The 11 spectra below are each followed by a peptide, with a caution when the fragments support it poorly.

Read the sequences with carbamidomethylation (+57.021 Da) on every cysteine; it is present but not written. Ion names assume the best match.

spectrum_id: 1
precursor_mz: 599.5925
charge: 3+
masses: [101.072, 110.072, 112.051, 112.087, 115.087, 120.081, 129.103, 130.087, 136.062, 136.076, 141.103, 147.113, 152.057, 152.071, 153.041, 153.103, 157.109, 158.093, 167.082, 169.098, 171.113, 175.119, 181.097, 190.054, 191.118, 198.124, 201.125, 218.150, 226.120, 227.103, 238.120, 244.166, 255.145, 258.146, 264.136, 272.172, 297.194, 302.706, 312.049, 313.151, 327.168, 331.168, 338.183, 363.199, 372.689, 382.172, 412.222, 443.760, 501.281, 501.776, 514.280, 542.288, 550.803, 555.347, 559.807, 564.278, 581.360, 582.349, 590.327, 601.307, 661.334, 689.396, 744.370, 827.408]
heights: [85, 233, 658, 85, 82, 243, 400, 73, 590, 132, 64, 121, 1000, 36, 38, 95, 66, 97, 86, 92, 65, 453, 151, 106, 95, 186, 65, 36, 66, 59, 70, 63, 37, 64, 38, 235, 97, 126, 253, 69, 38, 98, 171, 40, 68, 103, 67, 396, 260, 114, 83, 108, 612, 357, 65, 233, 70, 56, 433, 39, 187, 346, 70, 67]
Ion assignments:
- y1 +R, 175.119
- y2 +Y, 338.183
- y4 +PE, 564.278
- y5 +P, 661.334
- y5^2, 331.168
- y1-18, 157.109
- y1-17, 158.093
- y6-98, 744.370
- y6-98^2, 372.689
- a2, 191.118
- imm(Q), 101.072
- imm(H), 110.072
- imm(R-17), 112.087
- imm(F), 120.081
- imm(Y), 136.076
First choice: FAGHQSEPTT[+79.9663]PPEYR
Assignment confidence: moderate
Other candidates: FAGHQS[+79.9663]EPTTPPEYR, very low
Species: Neurospora crassa

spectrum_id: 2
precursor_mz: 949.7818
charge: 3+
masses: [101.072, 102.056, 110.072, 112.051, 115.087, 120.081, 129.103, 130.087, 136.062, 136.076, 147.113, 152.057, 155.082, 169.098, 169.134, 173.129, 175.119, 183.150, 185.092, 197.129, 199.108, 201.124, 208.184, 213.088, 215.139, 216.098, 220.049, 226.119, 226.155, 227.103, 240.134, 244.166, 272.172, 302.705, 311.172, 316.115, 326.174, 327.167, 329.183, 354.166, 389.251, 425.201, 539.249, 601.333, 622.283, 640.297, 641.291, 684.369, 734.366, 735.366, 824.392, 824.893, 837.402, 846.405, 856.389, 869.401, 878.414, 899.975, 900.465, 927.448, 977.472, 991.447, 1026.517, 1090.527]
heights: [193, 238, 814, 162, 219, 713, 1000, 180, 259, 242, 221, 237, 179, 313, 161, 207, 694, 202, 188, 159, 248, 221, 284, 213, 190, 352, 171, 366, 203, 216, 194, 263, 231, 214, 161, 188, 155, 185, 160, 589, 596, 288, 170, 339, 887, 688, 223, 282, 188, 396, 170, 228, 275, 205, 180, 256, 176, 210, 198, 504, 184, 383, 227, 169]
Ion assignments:
- y1 +R, 175.119
- y3 +LT, 389.251
- y5 +PD, 601.333
- y8 +NEM[+15.9949], 991.447
- y9 +V, 1090.527
- b3 +[-17.0265]-QEL, 354.166
- b4 +A, 425.201
- b5 +N, 539.249
- b6 +T, 640.297
- y6-64, 684.369
- y8-64, 927.448
- y9-64, 1026.517
- y16-98^2, 878.414
- b6-18, 622.283
- b7-18, 735.366
- a2, 213.088
- a3, 326.174
- int(NTL-18), 311.172
- int(NTL), 329.183
- imm(Q), 101.072
- imm(E), 102.056
- imm(H), 110.072
First choice: [-17.0265]-QELANTLLKPSTSSS[+79.9663]HVNEM[+15.9949]PDLTR
Assignment confidence: very low
Other candidates: [-17.0265]-QELANTLLKPSTSS[+79.9663]SHVNEM[+15.9949]PDLTR, very low; [-17.0265]-QELANTLLKPS[+79.9663]TSSSHVNEM[+15.9949]PDLTR, very low; [-17.0265]-QELANTLLKPSTS[+79.9663]SSHVNEM[+15.9949]PDLTR, very low

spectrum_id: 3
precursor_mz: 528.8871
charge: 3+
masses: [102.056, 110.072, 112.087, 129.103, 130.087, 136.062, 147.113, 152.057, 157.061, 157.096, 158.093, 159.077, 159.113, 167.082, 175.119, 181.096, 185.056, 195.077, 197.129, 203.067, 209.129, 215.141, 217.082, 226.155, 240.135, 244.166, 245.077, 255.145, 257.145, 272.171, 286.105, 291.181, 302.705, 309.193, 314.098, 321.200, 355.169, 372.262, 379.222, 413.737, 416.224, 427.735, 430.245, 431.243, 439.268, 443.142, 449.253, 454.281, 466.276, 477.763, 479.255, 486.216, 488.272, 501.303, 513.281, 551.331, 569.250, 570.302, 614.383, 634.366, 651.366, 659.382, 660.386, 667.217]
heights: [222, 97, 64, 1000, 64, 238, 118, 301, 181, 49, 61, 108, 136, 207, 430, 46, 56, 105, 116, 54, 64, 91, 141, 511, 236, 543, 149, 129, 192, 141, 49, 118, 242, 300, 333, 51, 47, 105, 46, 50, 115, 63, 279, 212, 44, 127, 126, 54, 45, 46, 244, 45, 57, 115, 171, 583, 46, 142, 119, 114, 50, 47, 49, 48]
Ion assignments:
- y1 +R, 175.119
- y2 +P, 272.171
- y4 +GS, 416.224
- y5 +P, 513.281
- y5^2, 257.145
- y6 +G, 570.302
- y1-17, 158.093
- y2-17, 255.145
- b3-98, 355.169
- b4-98, 486.216
- b5-18, 667.217
- imm(E), 102.056
- imm(R-17), 112.087
First choice: RES[+79.9663]MTAGSDGPGSPR
Assignment confidence: moderate
Other candidates: RESMT[+79.9663]AGSDGPGSPR, very low; RESMTAGS[+79.9663]DGPGSPR, very low
Species: Neurospora crassa

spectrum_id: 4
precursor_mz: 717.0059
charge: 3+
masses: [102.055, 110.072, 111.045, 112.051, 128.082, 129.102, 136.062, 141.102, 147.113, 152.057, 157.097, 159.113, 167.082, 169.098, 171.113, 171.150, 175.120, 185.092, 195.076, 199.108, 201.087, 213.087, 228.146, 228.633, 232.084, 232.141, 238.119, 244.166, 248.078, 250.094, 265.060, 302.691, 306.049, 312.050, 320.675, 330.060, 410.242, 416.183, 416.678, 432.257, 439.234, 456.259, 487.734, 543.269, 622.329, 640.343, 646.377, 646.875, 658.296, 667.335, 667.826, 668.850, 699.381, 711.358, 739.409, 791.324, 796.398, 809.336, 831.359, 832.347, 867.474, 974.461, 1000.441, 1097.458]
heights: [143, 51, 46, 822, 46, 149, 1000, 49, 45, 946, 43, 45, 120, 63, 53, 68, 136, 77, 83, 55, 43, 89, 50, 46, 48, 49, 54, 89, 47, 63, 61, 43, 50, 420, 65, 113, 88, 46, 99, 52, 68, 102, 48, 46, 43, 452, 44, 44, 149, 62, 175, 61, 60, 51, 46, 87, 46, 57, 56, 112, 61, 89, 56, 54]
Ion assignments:
- y1 +R, 175.120
- y4 +PPS, 456.259
- y4^2, 228.633
- y6 +PS, 640.343
- y6^2, 320.675
- y7 +V, 739.409
- y9 +GA, 867.474
- y13^2, 622.329
- b2 +RA, 228.146
- b7, 809.336
- y4-17, 439.234
- b7-98, 711.358
- b7-18, 791.324
First choice: RATQQGS[+79.9663]PTSTSGAVPSPPSR
Assignment confidence: low
Other candidates: RAT[+79.9663]QQGSPTSTSGAVPSPPSR, very low
Species: Neurospora crassa

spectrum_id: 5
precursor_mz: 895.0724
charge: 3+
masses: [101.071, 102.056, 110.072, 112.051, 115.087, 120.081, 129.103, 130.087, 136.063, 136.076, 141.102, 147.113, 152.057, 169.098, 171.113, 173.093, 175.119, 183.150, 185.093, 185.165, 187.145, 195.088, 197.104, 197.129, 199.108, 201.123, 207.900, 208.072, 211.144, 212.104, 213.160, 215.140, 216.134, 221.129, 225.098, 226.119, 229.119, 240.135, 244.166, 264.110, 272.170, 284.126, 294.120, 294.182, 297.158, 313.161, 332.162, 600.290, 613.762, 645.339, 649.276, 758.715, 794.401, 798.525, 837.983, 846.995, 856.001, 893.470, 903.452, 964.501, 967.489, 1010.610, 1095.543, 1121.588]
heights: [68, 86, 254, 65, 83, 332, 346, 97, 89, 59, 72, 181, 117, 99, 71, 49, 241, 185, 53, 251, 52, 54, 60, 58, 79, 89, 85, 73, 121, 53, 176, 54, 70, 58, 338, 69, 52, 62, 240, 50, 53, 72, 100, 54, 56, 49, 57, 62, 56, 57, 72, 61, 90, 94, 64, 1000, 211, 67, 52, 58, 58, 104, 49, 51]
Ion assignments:
- y1 +R, 175.119
- y8, 794.401
- y9 +V, 893.470
- y10 +A, 964.501
- y11 +M, 1095.543
- b2 +GH, 195.088
- b3-98, 264.110
- b13-18^2, 613.762
- b14-18^2, 649.276
- imm(H), 110.072
First choice: GHS[+79.9663]RPGSAANAASAMAAMAVSSTISGSR
Assignment confidence: low
Other candidates: GHSRPGSAANAAS[+79.9663]AMAAMAVSSTISGSR, very low; GHSRPGS[+79.9663]AANAASAMAAMAVSSTISGSR, very low
Species: Neurospora crassa

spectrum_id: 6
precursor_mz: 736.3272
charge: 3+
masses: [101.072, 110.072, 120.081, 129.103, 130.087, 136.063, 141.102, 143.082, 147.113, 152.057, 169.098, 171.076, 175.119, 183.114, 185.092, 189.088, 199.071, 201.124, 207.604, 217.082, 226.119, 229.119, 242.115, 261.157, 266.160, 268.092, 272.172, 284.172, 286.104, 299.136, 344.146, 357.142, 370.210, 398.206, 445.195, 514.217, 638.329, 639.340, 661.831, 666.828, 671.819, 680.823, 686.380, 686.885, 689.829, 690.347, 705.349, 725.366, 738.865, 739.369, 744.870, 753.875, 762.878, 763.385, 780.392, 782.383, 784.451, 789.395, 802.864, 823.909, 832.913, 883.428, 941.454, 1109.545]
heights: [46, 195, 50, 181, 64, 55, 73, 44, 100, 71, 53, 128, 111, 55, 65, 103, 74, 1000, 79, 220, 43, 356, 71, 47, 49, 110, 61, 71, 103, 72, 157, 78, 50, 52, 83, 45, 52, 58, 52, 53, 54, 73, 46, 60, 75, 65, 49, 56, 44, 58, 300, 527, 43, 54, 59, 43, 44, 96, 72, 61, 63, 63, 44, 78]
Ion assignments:
- y1 +K, 147.113
- y2 +H, 284.172
- y17^2, 802.864
- b2 +DL, 229.119
- b3 +D, 344.146
- b4 +T, 445.195
- y1-18, 129.103
- y1-17, 130.087
- y2-18, 266.160
- y8-98, 782.383
- y12-98, 1109.545
- y15-98^2, 661.831
- y16-98^2, 705.349
- y17-98^2, 753.875
- y18-98^2, 789.395
- y19-98^2, 832.913
- y20-98^2, 883.428
- b5-18, 514.217
- a2, 201.124
- int(AP-28), 141.102
- int(AP), 169.098
- int(TS-18), 171.076
- int(PS), 185.092
- int(TS), 189.088
- int(DT-18), 199.071
- int(DT), 217.082
- int(PSG), 242.115
- int(PSGG), 299.136
- int(PSGGV), 398.206
- imm(H), 110.072
First choice: DLDTSAPSGGVGGGRPSSS[+79.9663]TGHK
Assignment confidence: very low
Other candidates: DLDTSAPSGGVGGGRPSS[+79.9663]STGHK, very low; DLDTSAPSGGVGGGRPS[+79.9663]SSTGHK, very low; DLDTSAPSGGVGGGRPSSST[+79.9663]GHK, very low
Species: Neurospora crassa

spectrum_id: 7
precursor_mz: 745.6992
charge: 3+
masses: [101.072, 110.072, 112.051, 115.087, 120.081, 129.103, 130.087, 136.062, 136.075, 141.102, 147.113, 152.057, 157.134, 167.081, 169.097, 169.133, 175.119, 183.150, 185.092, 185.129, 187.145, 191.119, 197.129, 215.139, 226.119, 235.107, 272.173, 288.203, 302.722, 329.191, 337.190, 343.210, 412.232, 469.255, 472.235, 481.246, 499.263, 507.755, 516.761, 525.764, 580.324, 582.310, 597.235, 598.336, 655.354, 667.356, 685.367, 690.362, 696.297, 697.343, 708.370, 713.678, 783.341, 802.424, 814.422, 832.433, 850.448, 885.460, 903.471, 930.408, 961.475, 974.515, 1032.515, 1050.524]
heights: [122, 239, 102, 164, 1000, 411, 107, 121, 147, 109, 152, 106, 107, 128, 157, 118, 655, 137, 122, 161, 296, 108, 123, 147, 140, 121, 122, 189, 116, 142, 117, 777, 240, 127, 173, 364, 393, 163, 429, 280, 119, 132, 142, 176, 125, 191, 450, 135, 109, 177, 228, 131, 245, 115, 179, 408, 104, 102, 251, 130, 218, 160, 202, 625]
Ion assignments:
- y1 +R, 175.119
- y3 +PA, 343.210
- y5 +SS[+79.9663], 597.235
- y7 +SV, 783.341
- y8 +F, 930.408
- b2 +TL, 215.139
- b7, 708.370
- b11, 1050.524
- b11^2, 525.764
- b12^2 +L, 582.310
- y4-98, 412.232
- y5-98, 499.263
- y6-98, 598.336
- y7-98, 685.367
- y8-98, 832.433
- y9-98, 903.471
- y10-98, 974.515
- b2-18, 197.129
- b7-18, 690.362
- b10-18, 961.475
- b10-18^2, 481.246
- b11-18, 1032.515
- b11-18^2, 516.761
- a2, 187.145
- int(PA-28), 141.102
- int(AL-28), 157.134
- int(PS-18), 167.081
- int(PA), 169.097
- int(PS), 185.092
- int(AL), 185.129
- int(FS), 235.107
- imm(H), 110.072
- imm(F), 120.081
First choice: TLGPHTTPSSALAAFSVSS[+79.9663]PAR
Assignment confidence: very high
Other candidates: none close
Calculated mass: 2234.0733 Da | Species: Neurospora crassa

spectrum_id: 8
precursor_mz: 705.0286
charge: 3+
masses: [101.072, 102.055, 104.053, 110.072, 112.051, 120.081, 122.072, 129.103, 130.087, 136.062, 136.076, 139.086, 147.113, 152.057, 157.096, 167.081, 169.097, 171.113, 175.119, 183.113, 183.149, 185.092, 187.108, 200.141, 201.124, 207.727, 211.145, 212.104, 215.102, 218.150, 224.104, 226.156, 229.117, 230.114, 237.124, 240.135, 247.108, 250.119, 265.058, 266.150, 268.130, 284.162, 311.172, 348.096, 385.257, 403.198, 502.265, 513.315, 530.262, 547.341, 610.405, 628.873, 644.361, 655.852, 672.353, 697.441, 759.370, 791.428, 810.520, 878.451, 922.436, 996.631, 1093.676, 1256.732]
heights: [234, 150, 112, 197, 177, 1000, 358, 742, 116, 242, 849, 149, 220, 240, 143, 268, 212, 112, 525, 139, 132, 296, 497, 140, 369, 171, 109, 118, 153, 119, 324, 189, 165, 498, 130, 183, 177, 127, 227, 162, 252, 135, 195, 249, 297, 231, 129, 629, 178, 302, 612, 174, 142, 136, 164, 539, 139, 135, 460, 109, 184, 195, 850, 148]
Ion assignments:
- y1 +R, 175.119
- y3 +PL, 385.257
- y5 +PK, 610.405
- y6 +S, 697.441
- y7 +L, 810.520
- y9 +SV, 996.631
- y10 +P, 1093.676
- y10^2, 547.341
- y11 +Y, 1256.732
- y11^2, 628.873
- b2 +S[+79.9663]P, 265.058
- b2-98, 167.081
- b3-98, 268.130
- b3-18, 348.096
- b5-98, 530.262
- b7-98, 759.370
- b8-98, 922.436
- int(PSV-18), 266.150
- int(PSV), 284.162
- imm(Q), 101.072
- imm(Y), 136.076
First choice: S[+79.9663]PTYVTQYPSVLSPKPLR
Assignment confidence: high
Other candidates: SPT[+79.9663]YVTQYPSVLSPKPLR, very low
Calculated mass: 2112.0657 Da | Species: Neurospora crassa

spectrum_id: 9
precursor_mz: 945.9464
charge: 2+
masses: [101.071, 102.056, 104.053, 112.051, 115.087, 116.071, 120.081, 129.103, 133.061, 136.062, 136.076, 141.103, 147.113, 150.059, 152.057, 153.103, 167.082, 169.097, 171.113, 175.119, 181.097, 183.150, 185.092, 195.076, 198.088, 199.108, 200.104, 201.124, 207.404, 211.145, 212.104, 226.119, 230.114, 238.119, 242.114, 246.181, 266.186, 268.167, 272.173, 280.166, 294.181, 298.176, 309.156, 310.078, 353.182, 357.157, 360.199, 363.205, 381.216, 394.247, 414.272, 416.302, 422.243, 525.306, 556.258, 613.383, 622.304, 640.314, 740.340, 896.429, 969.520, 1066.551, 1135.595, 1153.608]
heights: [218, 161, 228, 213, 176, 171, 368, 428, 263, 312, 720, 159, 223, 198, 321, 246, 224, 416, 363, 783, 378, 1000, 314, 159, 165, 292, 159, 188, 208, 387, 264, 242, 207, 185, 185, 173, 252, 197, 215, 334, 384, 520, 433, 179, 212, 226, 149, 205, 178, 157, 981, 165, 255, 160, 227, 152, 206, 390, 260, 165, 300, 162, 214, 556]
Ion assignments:
- y1 +K, 147.113
- y2 +V, 246.181
- y4 +PA, 414.272
- y9, 969.520
- y11 +PS, 1153.608
- b3 +AGT, 230.114
- y1-18, 129.103
- y5-17, 525.306
- y11-18, 1135.595
- b3-18, 212.104
- b4-18, 309.156
- b5-18, 422.243
- b7-98, 640.314
- a2, 101.071
- int(PAV), 268.167
- int(PMQ), 357.157
- int(PMQAQ), 556.258
- imm(M), 104.053
First choice: AGTPIS[+79.9663]MPSPMQAQPAVK
Assignment confidence: low
Other candidates: AGT[+79.9663]PISMPSPMQAQPAVK, very low
Species: Neurospora crassa

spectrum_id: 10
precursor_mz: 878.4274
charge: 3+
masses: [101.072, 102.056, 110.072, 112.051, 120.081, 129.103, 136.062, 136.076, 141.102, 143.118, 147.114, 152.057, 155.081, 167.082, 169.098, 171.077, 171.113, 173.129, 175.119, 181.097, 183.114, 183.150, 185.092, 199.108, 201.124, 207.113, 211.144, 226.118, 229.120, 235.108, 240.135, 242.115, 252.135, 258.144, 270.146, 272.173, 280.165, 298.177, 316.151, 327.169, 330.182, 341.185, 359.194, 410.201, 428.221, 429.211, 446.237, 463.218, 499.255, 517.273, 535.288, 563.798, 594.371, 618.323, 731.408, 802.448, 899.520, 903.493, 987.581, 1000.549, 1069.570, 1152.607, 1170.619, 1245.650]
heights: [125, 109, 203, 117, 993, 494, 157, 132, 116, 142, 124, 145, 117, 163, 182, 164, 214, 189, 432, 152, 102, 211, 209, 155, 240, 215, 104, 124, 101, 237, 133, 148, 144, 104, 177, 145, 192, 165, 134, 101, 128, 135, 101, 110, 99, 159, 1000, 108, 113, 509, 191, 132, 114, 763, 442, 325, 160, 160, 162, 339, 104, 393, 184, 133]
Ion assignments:
- y1 +R, 175.119
- y4 +PSS, 446.237
- y5 +A, 517.273
- y6 +T, 618.323
- y7 +L, 731.408
- y8 +A, 802.448
- y9 +T, 903.493
- y10 +P, 1000.549
- b2 +FS, 235.108
- b4 +ID, 463.218
- y4-18, 428.221
- y4-17, 429.211
- y5-18, 499.255
- y11-98, 1069.570
- y11-98^2, 535.288
- y12-98, 1170.619
- b3-18, 330.182
- a2, 207.113
- int(AP-28), 141.102
- int(AV-28), 143.118
- int(PS-18), 167.082
- int(AP), 169.098
- int(AV), 171.113
- int(SI-28), 173.129
- int(PT-18), 181.097
- int(SI-18), 183.114
- int(PS), 185.092
- int(PT), 199.108
- int(SI), 201.124
- int(ID), 229.120
- int(VSA-18), 240.135
- int(PTA-18), 252.135
- int(VSA), 258.144
- int(PTA), 270.146
- int(SID), 316.151
- int(SAVT), 359.194
- imm(F), 120.081
First choice: FSIDTSVSAVTSAVTS[+79.9663]PTALTAPSSR
Assignment confidence: high
Other candidates: none close
Calculated mass: 2632.2633 Da | Species: Neurospora crassa

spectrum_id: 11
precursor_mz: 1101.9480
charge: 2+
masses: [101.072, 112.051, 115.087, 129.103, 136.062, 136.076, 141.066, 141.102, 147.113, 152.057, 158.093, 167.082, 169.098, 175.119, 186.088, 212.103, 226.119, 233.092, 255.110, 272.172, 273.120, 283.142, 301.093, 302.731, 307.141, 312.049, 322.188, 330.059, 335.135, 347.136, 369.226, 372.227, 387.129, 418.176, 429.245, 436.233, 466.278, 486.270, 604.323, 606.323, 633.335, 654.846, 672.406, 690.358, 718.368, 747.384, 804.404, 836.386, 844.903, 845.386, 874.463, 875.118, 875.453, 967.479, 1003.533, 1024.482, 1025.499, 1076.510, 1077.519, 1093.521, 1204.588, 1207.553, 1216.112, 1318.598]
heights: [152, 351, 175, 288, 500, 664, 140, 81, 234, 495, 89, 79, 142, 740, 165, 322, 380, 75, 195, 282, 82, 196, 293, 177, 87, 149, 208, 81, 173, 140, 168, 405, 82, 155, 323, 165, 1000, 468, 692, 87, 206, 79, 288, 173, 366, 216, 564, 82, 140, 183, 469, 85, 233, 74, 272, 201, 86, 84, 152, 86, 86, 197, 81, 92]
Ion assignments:
- y1 +K, 147.113
- y3 +PQ, 372.227
- y4 +G, 429.245
- y5 +G, 486.270
- y6 +F, 633.335
- y7 +G, 690.358
- y8 +G, 747.384
- y9 +G, 804.404
- y10 +Y, 967.479
- y11 +G, 1024.482
- b3 +GGA, 186.088
- b4 +S, 273.120
- y1-18, 129.103
- y12-98, 1093.521
- y13-98, 1207.553
- b4-18, 255.110
- b5-18, 418.176
- a3, 158.093
- int(GGP), 212.103
- int(GPQ), 283.142
- int(YGGG), 335.135
- imm(Q), 101.072
- imm(Y), 136.076
First choice: GGASYGGGYQNS[+79.9663]GYGGGFGGPQK
Assignment confidence: very high
Other candidates: none close
Calculated mass: 2201.8804 Da | Species: Neurospora crassa

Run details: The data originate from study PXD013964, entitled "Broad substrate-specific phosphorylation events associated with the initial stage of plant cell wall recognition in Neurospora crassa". Sample: Neurospora crassa. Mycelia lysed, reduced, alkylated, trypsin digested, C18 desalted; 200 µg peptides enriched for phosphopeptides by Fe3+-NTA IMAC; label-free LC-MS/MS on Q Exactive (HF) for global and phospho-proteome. Protein digestion was performed with trypsin.